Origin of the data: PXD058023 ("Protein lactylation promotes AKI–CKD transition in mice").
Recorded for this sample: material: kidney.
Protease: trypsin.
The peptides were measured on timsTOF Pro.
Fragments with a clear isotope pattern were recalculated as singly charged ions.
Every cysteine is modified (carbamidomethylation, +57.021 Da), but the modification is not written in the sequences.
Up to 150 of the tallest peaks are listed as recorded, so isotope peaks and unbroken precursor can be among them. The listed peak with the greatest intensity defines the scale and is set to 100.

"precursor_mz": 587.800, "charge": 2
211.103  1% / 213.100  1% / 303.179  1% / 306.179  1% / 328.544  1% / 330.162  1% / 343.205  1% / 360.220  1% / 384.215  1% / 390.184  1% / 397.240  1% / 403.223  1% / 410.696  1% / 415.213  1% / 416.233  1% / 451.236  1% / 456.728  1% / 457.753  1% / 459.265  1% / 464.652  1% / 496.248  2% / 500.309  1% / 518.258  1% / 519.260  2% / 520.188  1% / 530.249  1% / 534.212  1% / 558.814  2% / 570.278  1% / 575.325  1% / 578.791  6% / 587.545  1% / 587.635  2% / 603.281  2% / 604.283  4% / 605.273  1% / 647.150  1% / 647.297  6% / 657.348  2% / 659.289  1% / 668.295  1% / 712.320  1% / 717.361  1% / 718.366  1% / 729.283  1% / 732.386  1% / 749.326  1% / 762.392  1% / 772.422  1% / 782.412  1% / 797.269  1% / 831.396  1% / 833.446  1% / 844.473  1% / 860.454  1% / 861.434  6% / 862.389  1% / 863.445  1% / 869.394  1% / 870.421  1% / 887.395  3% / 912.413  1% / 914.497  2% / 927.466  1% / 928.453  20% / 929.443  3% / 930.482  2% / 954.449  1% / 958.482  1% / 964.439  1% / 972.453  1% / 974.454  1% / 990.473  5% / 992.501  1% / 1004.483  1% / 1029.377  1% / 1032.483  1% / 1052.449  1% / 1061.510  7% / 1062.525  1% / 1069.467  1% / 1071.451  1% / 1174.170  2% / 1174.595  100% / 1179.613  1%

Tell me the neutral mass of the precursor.
A neutral mass of 1173.585 Da follows from (m/z − 1.00728) × 2.

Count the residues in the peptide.
A total of 9 residues.

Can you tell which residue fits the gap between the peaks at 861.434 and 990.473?
The interval measures 129.039 and matches glutamate (E), residue mass 129.043.

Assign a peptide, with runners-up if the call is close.
IAEK[+86.0368]EDDLR, high, 90%

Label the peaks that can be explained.
y_3 at 403.223; y_4 at 518.258; precursor-H2O 2+ at 578.791; y_5 at 647.297; b_5 at 657.348; y_6 at 861.434; b_7-H2O at 869.394; b_7 at 887.395; y_7-H2O at 972.453; y_7 at 990.473; y_8 at 1061.510; precursor at 1174.595